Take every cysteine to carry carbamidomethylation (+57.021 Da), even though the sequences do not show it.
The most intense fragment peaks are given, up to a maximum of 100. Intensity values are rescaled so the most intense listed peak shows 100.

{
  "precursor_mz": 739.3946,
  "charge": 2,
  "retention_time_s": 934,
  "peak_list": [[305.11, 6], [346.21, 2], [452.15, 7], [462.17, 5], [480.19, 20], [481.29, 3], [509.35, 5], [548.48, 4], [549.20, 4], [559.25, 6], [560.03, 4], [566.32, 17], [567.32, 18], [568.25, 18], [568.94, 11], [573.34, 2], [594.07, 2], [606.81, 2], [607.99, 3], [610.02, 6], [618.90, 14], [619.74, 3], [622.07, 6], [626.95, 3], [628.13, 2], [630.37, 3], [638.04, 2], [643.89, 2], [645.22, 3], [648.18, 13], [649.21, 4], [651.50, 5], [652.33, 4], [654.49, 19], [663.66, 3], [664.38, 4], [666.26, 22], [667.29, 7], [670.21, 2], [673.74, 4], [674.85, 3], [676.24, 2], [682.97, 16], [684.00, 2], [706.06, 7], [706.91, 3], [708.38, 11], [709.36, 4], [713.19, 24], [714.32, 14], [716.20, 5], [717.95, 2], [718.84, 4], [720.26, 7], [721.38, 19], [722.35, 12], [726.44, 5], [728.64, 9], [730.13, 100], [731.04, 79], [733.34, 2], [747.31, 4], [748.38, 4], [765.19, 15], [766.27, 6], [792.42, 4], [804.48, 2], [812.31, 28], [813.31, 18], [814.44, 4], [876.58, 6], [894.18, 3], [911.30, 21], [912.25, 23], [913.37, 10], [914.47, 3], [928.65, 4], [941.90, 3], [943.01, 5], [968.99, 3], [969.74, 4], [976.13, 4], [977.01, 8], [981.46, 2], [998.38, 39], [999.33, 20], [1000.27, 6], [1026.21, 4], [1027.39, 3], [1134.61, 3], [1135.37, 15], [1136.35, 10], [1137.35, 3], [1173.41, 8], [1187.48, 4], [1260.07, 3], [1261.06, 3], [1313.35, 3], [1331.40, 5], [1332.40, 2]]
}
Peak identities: [(305.11, "y3 +SAK"), (566.32, "y6 +GGF"), (713.19, "y7 +F"), (812.31, "y8 +V"), (911.30, "y9 +V"), (998.38, "y10 +S"), (1135.37, "y11 +H"), (568.25, "y11^2+"), (618.90, "y12^2+ +T"), (654.49, "y13^2+ +A"), (682.97, "y14^2+ +G"), (480.19, "b5"), (567.32, "b6 +S"), (666.26, "b7 +V"), (765.19, "b8 +V"), (912.25, "b9 +F"), (1173.41, "b12 +GGF"), (1331.40, "b14 +SA"), (981.46, "y10-NH3"), (462.17, "b5-H2O"), (648.18, "b7-H2O"), (747.31, "b8-H2O"), (730.13, "precursor-H2O^2+"), (481.29, "b5 M+1"), (649.21, "b7-H2O M+1"), (667.29, "b7 M+1"), (714.32, "y7 M+1"), (766.27, "b8 M+1"), (813.31, "y8 M+1"), (913.37, "b9 M+1"), (999.33, "y10 M+1"), (1136.35, "y11 M+1"), (1332.40, "b14 M+1")]
Candidates, best first: {"IGATHSVVFGGFSAK": "very high"}
PTMs: none
Formula: C68H104N18O19
Calculated monoisotopic mass: 1476.7725 Da
Mass error: +1.4 ppm
Share of listed intensity explained: 59%
Bond coverage: 11 of 14
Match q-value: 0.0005
Neutral mass: 1476.775 Da
Stretches of unproven order: G10-F12, S13-A14

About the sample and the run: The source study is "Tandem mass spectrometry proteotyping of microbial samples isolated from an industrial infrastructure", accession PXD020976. The protease used was trypsin. Instrument = LTQ Orbitrap. Expect fragment mass errors of up to 0.5 m/z.